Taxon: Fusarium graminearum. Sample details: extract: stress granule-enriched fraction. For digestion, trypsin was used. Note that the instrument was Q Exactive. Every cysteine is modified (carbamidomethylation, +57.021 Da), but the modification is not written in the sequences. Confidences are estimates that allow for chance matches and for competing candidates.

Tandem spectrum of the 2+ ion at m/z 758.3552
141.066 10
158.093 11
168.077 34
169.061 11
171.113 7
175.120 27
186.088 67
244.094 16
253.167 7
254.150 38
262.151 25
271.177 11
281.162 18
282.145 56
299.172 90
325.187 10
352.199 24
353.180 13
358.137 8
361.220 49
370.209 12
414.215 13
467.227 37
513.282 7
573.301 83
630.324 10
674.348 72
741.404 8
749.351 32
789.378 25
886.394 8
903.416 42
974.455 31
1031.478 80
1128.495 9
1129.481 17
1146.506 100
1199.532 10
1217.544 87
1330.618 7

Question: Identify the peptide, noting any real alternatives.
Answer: QGIAN[+0.9840]GANDTPDVSR
Probability: 99%

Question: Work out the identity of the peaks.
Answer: [(158.093, "a2+"), (168.077, "b2-H2O+"), (169.061, "b2-NH3+"), (171.113, "int. GI"), (175.120, "y1+"), (186.088, "b2+"), (244.094, "int. AN[+0.9840]G"), (262.151, "y2+"), (271.177, "a3+"), (281.162, "b3-H2O+"), (282.145, "b3-NH3+"), (299.172, "b3+"), (352.199, "b4-H2O+"), (353.180, "b4-NH3+"), (358.137, "int. N[+0.9840]GAN"), (361.220, "y3+"), (370.209, "b4+"), (467.227, "b5-H2O+"), (573.301, "y5+"), (674.348, "y6+"), (749.351, "p-H2O++"), (789.378, "y7+"), (886.394, "y8-NH3+"), (903.416, "y8+"), (974.455, "y9+"), (1031.478, "y10+"), (1128.495, "y11-H2O+"), (1129.481, "y11-NH3+"), (1146.506, "y11+"), (1199.532, "y12-H2O+"), (1217.544, "y12+"), (1330.618, "y13+")]

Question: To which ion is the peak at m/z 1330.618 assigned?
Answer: The ion y13+ gives the peak at m/z 1330.618; it corresponds to the last 13 residues (IANGANDTPDVSR), charge 1+.

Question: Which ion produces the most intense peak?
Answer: The peak at m/z 1146.506 is assigned to y11+, which represents the last 11 residues (NGANDTPDVSR), charge 1+.

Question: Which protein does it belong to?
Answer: MSP domain-containing protein (FUG_LOCUS34911, A0A4E9EAA2, Gibberella zeae), residues 140 to 154 (not unique: other genes encoding it, 1).